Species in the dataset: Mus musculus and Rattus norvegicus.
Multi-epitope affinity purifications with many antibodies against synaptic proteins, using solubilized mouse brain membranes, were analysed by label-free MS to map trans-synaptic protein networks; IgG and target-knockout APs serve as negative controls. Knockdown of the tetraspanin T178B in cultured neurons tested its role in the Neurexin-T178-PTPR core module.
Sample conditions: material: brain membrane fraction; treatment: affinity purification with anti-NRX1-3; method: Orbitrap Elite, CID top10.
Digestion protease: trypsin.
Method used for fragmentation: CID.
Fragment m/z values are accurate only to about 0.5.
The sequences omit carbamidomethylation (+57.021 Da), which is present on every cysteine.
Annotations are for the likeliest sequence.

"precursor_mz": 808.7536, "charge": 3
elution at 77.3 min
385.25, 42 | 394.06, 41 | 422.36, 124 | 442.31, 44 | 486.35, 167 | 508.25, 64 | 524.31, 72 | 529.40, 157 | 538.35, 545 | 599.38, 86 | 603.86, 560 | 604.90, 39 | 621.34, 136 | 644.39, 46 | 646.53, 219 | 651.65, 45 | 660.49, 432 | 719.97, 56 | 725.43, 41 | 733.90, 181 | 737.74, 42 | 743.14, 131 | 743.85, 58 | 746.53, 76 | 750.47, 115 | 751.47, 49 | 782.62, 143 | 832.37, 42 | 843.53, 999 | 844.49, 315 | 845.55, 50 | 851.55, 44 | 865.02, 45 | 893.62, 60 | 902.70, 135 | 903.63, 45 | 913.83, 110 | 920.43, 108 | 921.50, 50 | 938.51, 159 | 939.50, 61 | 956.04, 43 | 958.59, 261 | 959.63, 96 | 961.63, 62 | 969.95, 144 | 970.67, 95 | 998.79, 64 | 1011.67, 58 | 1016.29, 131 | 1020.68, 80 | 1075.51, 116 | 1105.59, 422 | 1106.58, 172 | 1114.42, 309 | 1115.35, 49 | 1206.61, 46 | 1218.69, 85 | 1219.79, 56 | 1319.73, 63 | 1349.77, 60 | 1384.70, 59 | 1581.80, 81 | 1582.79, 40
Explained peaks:
- y3, 385.25
- y4, 486.35
- y5, 599.38
- y6, 746.53
- y7, 843.53
- y7(2+), 422.36
- y8, 958.59
- y9, 1105.59
- y10, 1218.69
- y11, 1349.77
- y12(2+), 743.85
- y15(2+), 902.70
- y17(2+), 1016.29
- y19(2+), 1114.42
- y19(3+), 743.14
- b5, 508.25
- b6, 621.34
- b7, 750.47
- b8, 851.55
- b9, 938.51
- b10, 1075.51
- b10(2+), 538.35
- b11, 1206.61
- b11(2+), 603.86
- b12, 1319.73
- b12(2+), 660.49
- b13(2+), 733.90
- b14, 1581.80
- b16(2+), 913.83
- b17(2+), 969.95
- b18(2+), 1020.68
- y15-18(2+), 893.62
- b9-18, 920.43
- b10-18(2+), 529.40
- b14-18(2+), 782.62
- b18-18(2+), 1011.67
- b7+i, 751.47
- y7+i, 844.49
- b9+i, 939.50
- y8+i, 959.63
- y9+i, 1106.58
- y10+i, 1219.79
- b14+i, 1582.79
Possible peptides:
* QS[-18.0106]PVNIETSHMIFDPFLTPLR (60%)
* QSPVNIET[-18.0106]SHMIFDPFLTPLR (10%)
* QSPVNIETS[-18.0106]HMIFDPFLTPLR (10%)
* something else (20%)
The site of the modification is ambiguous.